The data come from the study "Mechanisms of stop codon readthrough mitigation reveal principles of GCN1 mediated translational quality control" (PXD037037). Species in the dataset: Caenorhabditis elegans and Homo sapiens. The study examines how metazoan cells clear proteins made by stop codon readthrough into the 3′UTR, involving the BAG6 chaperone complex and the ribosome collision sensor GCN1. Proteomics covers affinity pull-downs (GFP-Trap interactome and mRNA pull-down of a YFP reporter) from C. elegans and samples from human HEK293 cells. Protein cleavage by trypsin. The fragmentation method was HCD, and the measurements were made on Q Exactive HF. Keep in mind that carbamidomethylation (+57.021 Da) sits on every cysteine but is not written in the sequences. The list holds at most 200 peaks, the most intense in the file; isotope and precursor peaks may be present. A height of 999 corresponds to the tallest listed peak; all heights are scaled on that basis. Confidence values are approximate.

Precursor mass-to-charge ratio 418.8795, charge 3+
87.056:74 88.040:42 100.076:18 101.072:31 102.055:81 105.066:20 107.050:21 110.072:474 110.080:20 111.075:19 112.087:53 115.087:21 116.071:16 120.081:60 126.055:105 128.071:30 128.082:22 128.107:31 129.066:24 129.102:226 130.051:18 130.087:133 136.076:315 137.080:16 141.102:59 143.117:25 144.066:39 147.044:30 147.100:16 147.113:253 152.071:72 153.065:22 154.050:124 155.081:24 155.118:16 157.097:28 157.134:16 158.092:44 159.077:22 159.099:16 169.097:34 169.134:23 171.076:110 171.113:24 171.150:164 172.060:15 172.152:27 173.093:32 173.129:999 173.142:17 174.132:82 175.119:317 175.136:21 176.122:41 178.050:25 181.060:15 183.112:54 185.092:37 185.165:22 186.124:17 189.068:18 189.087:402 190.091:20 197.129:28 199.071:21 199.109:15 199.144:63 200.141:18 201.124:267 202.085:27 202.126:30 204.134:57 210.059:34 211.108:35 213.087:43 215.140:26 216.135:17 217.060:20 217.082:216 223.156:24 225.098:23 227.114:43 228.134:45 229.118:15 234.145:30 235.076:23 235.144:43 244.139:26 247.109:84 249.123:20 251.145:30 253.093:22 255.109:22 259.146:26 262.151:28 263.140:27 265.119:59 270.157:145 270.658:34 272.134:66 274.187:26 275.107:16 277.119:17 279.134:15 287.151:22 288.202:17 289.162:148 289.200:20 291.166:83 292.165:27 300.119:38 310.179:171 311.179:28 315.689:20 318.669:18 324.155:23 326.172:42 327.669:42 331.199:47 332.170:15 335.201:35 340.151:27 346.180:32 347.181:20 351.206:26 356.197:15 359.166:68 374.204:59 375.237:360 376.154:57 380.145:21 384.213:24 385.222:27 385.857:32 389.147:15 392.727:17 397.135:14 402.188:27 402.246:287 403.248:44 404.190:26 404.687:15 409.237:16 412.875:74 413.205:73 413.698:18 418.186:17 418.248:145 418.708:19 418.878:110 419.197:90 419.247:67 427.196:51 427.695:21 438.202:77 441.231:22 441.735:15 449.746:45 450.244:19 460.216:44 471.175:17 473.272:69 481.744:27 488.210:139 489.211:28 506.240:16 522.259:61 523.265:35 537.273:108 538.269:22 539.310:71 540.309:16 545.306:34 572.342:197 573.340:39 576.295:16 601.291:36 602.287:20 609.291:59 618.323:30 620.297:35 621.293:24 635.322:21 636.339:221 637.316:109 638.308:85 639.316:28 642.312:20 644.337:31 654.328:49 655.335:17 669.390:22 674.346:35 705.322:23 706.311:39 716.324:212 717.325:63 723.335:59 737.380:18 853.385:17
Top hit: SRDELDHLNR (confidence 0.99)
Elemental formula: C50H83N19O19; Precursor mass error: +4.3 ppm; Intensity explained: 26%; Species: Caenorhabditis elegans; Observed mass: 1253.617 Da
Fragment annotation: 87.06 imm. N, 88.04 imm. D, 102.06 imm. E, 110.07 imm. H, 111.08 imm. H M+1, 112.09 imm. R-NH3, 158.09 y1-NH3, 175.12 y1, 176.12 y1 M+1, 227.11 b2-NH3, 244.14 b2, 270.16 y4(2+), 270.66 y4(2+) M+1, 272.13 y2-NH3, 289.16 y2, 318.67 y5-H2O(2+), 327.67 y5(2+), 359.17 b3, 384.21 y6(2+), 385.22 y3-NH3, 402.25 y3, 403.25 y3 M+1, 412.88 prec-H2O(3+), 418.88 prec(3+), 427.20 b7(2+), 427.70 b7(2+) M+1, 460.22 a4, 471.18 b4-NH3, 488.21 b4, 489.21 b4 M+1, 506.24 y8(2+), 539.31 y4, 540.31 y4 M+1, 601.29 b5, 637.32 y5-NH3, 654.33 y5, 655.34 y5 M+1, 716.32 b6, 717.33 b6 M+1, 853.39 b7